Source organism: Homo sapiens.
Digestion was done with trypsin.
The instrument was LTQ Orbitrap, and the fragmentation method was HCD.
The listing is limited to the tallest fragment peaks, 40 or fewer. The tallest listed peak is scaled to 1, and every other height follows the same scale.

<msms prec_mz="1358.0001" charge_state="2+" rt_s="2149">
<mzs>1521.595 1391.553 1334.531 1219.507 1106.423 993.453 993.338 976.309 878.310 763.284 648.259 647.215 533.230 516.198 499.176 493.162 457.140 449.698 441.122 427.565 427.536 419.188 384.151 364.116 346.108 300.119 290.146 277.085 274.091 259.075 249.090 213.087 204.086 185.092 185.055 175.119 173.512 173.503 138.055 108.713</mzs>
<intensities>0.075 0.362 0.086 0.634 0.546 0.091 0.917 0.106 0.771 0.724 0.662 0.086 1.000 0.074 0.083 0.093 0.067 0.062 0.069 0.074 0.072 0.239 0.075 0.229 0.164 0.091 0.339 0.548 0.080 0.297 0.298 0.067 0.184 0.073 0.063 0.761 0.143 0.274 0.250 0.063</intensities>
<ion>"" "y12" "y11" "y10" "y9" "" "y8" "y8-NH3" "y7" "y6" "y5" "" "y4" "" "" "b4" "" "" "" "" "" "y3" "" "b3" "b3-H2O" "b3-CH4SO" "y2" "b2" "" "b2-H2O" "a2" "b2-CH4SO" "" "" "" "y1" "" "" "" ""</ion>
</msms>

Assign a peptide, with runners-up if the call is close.
M(ox)ESEGGADDSAEEGDLLDDDDNEDR (confidence 99%)

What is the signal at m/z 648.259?
The signal at m/z 648.259 corresponds to y5, namely the last 5 residues (DNEDR), charge 1+.